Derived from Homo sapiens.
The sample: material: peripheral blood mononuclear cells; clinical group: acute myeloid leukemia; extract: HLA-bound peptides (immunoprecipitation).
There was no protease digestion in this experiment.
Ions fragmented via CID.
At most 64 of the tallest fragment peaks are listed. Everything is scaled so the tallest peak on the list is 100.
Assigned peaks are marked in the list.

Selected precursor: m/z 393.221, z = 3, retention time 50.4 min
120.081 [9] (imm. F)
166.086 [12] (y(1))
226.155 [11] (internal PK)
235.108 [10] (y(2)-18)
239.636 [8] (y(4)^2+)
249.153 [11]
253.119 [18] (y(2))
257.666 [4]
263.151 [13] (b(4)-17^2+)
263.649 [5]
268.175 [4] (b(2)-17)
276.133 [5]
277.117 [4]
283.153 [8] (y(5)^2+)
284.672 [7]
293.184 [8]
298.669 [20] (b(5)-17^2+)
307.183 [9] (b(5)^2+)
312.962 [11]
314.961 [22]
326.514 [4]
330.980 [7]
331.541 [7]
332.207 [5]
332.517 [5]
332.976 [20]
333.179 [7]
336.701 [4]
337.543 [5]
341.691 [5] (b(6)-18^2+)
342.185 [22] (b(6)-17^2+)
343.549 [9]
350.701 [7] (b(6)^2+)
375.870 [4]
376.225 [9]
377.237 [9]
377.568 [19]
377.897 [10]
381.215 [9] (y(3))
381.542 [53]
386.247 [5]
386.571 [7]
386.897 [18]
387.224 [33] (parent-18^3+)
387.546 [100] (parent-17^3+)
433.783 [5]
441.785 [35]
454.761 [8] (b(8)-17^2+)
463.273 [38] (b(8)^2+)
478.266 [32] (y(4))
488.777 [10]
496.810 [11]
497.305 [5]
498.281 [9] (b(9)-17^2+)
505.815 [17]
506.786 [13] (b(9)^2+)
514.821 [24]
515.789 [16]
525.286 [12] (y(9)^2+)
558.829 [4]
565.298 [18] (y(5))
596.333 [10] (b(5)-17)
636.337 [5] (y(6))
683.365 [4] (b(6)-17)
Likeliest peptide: KRWAASPKSF [99%]
Mods: none; Molecular formula: C55H84N16O13; Share of listed intensity explained: 52%; Neutral mass: 1176.641 Da